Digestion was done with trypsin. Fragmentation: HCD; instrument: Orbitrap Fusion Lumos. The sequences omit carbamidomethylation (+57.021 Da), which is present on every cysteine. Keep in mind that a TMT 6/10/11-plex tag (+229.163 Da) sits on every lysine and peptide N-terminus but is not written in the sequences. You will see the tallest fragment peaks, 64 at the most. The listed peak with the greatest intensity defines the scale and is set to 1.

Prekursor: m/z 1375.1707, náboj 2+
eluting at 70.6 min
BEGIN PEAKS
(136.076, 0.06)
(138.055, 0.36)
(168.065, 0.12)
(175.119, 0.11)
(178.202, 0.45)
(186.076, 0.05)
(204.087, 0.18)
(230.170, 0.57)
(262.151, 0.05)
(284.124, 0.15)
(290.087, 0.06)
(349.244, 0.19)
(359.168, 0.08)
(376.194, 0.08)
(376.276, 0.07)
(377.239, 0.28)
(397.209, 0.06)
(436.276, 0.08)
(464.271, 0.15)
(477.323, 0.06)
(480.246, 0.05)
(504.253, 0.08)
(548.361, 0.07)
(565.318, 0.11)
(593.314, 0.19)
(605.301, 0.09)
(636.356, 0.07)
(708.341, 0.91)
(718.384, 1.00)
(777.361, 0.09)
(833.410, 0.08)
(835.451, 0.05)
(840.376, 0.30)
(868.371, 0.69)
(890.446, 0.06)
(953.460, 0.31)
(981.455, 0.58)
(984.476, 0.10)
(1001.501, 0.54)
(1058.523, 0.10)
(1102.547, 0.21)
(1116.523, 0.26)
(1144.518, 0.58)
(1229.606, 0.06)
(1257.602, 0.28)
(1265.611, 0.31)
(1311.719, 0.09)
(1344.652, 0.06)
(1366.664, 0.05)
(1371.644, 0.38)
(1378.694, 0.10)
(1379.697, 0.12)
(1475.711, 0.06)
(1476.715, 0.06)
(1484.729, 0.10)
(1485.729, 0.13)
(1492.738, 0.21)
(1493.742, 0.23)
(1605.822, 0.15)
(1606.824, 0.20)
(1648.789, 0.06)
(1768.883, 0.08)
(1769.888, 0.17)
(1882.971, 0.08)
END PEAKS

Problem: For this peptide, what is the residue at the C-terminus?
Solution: Arginine, R.

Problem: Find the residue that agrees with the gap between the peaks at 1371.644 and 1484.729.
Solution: Gap: 113.085 | Match: leucine or isoleucine (L/I) | Residue mass: 113.084

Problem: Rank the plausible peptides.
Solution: FSEDCLYLNIYTPADLTQNSR 99%

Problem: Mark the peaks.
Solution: 175.12 = y1; 262.15 = y2; 376.19 = y3; 504.25 = y4; 605.30 = y5; 718.38 = y6; 833.41 = y7; 1001.50 = y9; 1102.55 = y10; 1265.61 = y11; 1378.69 = y12; 1492.74 = y13; 1605.82 = y14; 1768.88 = y15; 377.24 = b1; 464.27 = b2; 593.31 = b3; 708.34 = b4; 868.37 = b5; 981.46 = b6; 1144.52 = b7; 1257.60 = b8; 1371.64 = b9; 1484.73 = b10; 359.17 = y3-NH3; 984.48 = y9-NH3; 1475.71 = y13-NH3; 349.24 = a1; 436.28 = a2; 565.32 = a3; 840.38 = a5; 953.46 = a6; 1116.52 = a7; 1229.61 = a8; 1366.66 = precursor-NH3 2+; 284.12 = int(PAD); 397.21 = int(PADL); 136.08 = immonium Y; 230.17 = intact tag; 1379.70 = y12 iso1; 1476.72 = y13-NH3 iso1; 1485.73 = b10 iso1; 1493.74 = y13 iso1; 1606.82 = y14 iso1; 1769.89 = y15 iso1

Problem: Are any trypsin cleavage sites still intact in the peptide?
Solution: No site was missed.

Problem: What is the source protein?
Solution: Liver carboxylesterase 1 (Ces1, Q8VCC2), residues 112 to 132.

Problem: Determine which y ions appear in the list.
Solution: y1, y2, y3, y4, y5, y6, y7, y9, y10, y11, y12, y13, y14 and y15.

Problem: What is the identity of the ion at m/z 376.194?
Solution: Peak m/z 376.194 -> y3: the last 3 residues (NSR), charge 1+.